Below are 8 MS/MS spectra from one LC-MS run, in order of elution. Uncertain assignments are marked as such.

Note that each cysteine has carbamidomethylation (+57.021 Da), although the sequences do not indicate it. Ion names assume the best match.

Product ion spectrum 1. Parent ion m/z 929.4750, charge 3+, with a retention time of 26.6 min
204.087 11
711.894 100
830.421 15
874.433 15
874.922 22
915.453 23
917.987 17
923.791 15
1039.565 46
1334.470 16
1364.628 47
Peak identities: y14++ at 711.894, b20++ at 874.433, precursor-NH3+++ at 923.791, y10 at 1039.565, b16 at 1364.628
Candidates:
#1 [Gln->pyro-Glu]-QAGGGVRGEGTPAAGDGLGRPLGPTPSQSR, probability 60%

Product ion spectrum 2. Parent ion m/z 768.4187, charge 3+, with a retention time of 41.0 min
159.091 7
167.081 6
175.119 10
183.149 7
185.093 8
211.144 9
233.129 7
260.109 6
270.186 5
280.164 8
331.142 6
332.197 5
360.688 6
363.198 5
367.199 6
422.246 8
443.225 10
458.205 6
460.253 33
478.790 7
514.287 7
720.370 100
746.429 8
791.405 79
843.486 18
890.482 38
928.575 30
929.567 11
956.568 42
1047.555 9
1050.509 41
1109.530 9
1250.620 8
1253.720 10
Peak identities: internal-PS-H2O at 167.081, y1 at 175.119, a2 at 183.149, internal-PS at 185.093, b2 at 211.144, internal-CV at 260.109, internal-CVA at 331.142, y6++ at 360.688, y3 at 363.198, y4-NH3 at 443.225, internal-PSIC at 458.205, y4 at 460.253, b10++ at 478.790, y6 at 720.370, y7 at 791.405, y8 at 890.482, a10 at 928.575, b10 at 956.568, y9 at 1050.509, y11 at 1250.620
Candidates:
#1 LPPRPGGPLAPSICVAPYPSTR, probability 80%
#2 LPPRPGGPALPSICVAPYPSTR, probability 5%

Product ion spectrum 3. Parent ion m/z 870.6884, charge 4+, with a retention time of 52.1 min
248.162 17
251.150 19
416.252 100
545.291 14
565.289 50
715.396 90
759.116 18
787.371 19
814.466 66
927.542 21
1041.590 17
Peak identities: y2 at 248.162, b2 at 251.150, y4 at 416.252, y5 at 545.291, b4 at 565.289, y7 at 715.396, b14-H2O++ at 787.371, y8 at 814.466, y9 at 927.542, y10 at 1041.590
Candidates:
#1 LHWQPEGGQEQSLTLGPESNSYNLVGLEPATK, probability 90%

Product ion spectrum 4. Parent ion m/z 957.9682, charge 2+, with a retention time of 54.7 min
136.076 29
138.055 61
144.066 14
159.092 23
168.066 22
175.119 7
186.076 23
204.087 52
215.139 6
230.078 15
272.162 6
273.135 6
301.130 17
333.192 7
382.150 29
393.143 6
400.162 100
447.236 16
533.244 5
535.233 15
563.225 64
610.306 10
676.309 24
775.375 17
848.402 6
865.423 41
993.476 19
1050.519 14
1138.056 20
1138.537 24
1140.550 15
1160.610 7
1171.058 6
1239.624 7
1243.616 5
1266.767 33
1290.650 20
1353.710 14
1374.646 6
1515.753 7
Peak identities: immonium Y at 136.076, immonium W at 159.092, internal-HY-CO at 273.135, internal-HY at 301.130, y2 at 333.192, b3-H2O at 382.150, b3 at 400.162, y3 at 447.236, a4 at 535.233, b4 at 563.225, y4 at 610.306, b5 at 676.309, b6 at 775.375, y7-NH3 at 848.402, y7 at 865.423, y9 at 993.476, b9 at 1050.519, y10 at 1140.550, y11 at 1239.624, y13 at 1515.753
Candidates:
#1 DFHYIVFGAPGTYNWK, probability 99%

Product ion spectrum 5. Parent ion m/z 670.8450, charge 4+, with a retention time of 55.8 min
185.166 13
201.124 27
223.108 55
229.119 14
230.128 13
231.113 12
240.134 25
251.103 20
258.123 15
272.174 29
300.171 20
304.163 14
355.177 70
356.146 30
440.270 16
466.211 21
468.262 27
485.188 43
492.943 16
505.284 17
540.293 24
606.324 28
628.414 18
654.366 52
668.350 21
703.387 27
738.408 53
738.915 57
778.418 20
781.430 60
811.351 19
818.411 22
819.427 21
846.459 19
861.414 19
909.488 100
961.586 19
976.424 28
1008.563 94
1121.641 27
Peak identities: internal-VE-CO at 201.124, internal-VE at 229.119, internal-AW-CO at 230.128, b2-H2O at 240.134, internal-AW at 258.123, internal-WL-CO at 272.174, internal-WL at 300.171, y2 at 304.163, internal-PAW at 355.177, internal-PEE at 356.146, internal-PAWL at 468.262, internal-PEEE at 485.188, y4 at 540.293, y10++ at 654.366, y5 at 668.350, y12++ at 738.408, y12++ isotope at 738.915, y6 at 781.430, b7-H2O at 811.351, y7 at 909.488, b8 at 976.424, y8 at 1008.563, y9 at 1121.641
Candidates:
#1 EKPEEESFVEPAWLVQLQHVER selected as M+1, probability 90%

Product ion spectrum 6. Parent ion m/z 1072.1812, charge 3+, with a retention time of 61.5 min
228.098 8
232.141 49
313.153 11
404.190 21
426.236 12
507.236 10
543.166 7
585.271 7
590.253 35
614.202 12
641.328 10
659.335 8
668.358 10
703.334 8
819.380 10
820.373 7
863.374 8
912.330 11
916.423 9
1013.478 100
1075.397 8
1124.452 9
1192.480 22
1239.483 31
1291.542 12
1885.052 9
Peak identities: b3-H2O at 228.098, internal-PSQ at 313.153, internal-PSQI at 426.236, y5 at 585.271, b7-H2O at 641.328, b7 at 659.335, internal-PSQILE at 668.358, y7 at 819.380, y8 at 916.423, y9 at 1013.478
Candidates:
#1 STGLNSVPSQILEGQWAAQSM[Oxidation]PPSFGYSMK, probability 60%

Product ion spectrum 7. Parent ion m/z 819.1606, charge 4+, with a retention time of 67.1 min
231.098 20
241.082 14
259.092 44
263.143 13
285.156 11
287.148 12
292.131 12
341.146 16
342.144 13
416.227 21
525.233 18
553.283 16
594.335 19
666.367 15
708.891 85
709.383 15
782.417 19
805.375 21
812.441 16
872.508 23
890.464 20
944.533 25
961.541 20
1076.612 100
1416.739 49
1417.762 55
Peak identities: a2 at 231.098, b2-H2O at 241.082, b2 at 259.092, internal-VGGA at 285.156, internal-PDQ at 341.146, y4 at 416.227, b6-H2O at 525.233, y5 at 553.283, y11-NH3++ at 594.335, y6 at 666.367, y13++ at 708.891, y14++ at 782.417, b8 at 805.375, y9-H2O at 961.541, y10 at 1076.612, y13 at 1416.739
Candidates:
#1 EEVGGAVYVFMNQAGASFPDQPSLLLHGPSR, probability 90%

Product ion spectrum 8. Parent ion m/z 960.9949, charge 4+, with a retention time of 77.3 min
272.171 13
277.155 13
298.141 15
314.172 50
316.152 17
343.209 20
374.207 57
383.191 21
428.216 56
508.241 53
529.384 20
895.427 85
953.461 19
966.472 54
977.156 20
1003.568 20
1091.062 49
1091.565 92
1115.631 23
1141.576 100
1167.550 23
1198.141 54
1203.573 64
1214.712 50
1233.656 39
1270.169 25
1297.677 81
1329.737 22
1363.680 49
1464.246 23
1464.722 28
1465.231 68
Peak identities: internal-IY at 277.155, internal-LSD-H2O at 298.141, b3 at 314.172, internal-LSD at 316.152, internal-PIY at 374.207, b4 at 428.216, b5-NH3 at 508.241, y4 at 529.384, y19++ at 1091.062, y19++ isotope at 1091.565, y9 at 1115.631, y20++ at 1141.576, y21++ at 1198.141, y10 at 1214.712, y22++ at 1233.656, y24++ at 1297.677, y11 at 1329.737, y27++ at 1464.246
Candidates:
#1 VVDNPIYLSDMGAALTGAESHELQDVLEETNILKR, probability 90%

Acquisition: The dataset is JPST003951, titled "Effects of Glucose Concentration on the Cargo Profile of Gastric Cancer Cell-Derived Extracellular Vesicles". Biological source: Mus musculus. Experimental condition: strain: GAN-KP gastric cancer cells; material: extracellular vesicles from conditioned medium. The protease here was trypsin. Spectrometer: Q Exactive.